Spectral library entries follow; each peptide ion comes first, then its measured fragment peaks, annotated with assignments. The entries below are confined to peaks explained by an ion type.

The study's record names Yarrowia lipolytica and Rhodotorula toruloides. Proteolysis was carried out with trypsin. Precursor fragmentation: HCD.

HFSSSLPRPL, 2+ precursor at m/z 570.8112
110.07 55 imm(H)
120.08 10 imm(F)
201.12 7 internal-SL
257.14 38 a2
285.13 59 b2
482.31 10 y4
561.81 32 p-H2O^2
769.46 15 y7
856.49 100 y8
1003.56 52 y9
Reliability: confident

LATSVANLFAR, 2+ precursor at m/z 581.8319
120.08 4 imm(F)
157.13 27 a2
161.09 4 internal-TS-CO
171.08 6 internal-TS-H2O
173.09 4 internal-AT
175.12 8 y1
185.13 33 b2
189.09 7 internal-TS
246.16 7 y2
268.16 4 b3-H2O
286.18 10 b3
355.20 10 b4-H2O
373.21 3 b4
393.22 17 y3
395.74 3 y7^2
444.28 3 a5
454.27 9 b5-H2O
472.27 5 b5
480.77 12 y9-H2O^2
489.77 6 y9^2
506.31 9 y4
516.28 17 y10-H2O^2
572.83 28 p-H2O^2
620.35 33 y5
691.39 100 y6
790.46 42 y7
877.49 52 y8
960.52 4 y9-H2O
978.54 71 y9
1049.57 17 y10
Reliability: confident

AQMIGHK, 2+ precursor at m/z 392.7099
110.07 18 imm(H)
129.10 8 y1-H2O
130.09 6 y1-NH3
147.11 8 y1
167.09 7 internal-GH-CO
172.11 3 a2
183.08 38 b2-NH3
195.09 21 internal-GH
200.10 61 b2
266.16 4 y2-H2O
284.17 15 y2
308.17 7 internal-IGH
323.18 8 y3-H2O
331.14 5 b3
341.19 34 y3
348.68 34 y6-NH3^2
357.19 9 y6^2
436.26 4 y4-H2O
439.21 9 internal-MIGH
454.28 27 y4
585.32 100 y5
696.35 23 y6-NH3
713.39 4 y6
Reliability: confident

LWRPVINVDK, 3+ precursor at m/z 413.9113
129.10 14 y1-H2O
130.09 9 y1-NH3
147.11 19 y1
159.09 87 imm(W)
228.64 3 b3^2
262.14 19 y2
361.21 3 y3
456.27 6 b3
470.78 21 y8^2
475.25 15 y4
539.31 4 internal-WRPV
563.82 100 y9^2
588.34 5 y5
624.39 8 a5
652.39 25 b5
765.48 4 b6
766.43 12 y7-H2O
784.46 6 y7
Reliability: confident

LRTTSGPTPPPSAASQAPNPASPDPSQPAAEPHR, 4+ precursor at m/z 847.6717
169.10 4 internal-AP
175.12 4 y1
212.10 14 internal-PN
256.13 10 internal-GPT
313.15 6 internal-PSQ
380.19 5 internal-APNP
389.20 16 y7^2
398.72 5 b8-H2O^2
409.23 18 y3
447.25 7 b9-H2O^2
456.25 6 b9^2
467.22 7 internal-PNPAS
468.21 8 internal-PASPD
504.78 10 b10^2
521.27 5 internal-PPPSAA
525.23 4 internal-PDPSQ
538.27 6 y4
545.27 21 y10^2
609.31 6 y5
616.34 10 b6
623.33 5 b13-H2O^2
632.34 7 b13^2
651.31 19 y12^2
667.86 8 b14^2
680.34 5 y6
694.83 9 y13^2
702.37 5 b15-H2O^2
711.37 5 b15^2
766.40 5 b16-H2O^2
775.40 5 b16^2
777.40 68 y7
778.87 31 y15^2
786.44 23 a8
796.43 24 b8-H2O
801.91 9 b17-H2O^2
810.92 19 b17^2
814.44 100 b8
858.75 8 y26^3
884.42 43 y17^2
905.46 5 y8
919.94 13 y18^2
992.48 5 y9
1027.49 6 y20^2
1089.54 58 y10
1190.57 21 y24^2
1230.58 6 y25-NH3^2
1239.09 26 y25^2
1263.67 4 b13
1287.62 6 y26^2
1301.62 43 y12
1334.71 5 b14
1388.65 21 y13
1556.74 6 y15
1620.84 11 b17
Reliability: confident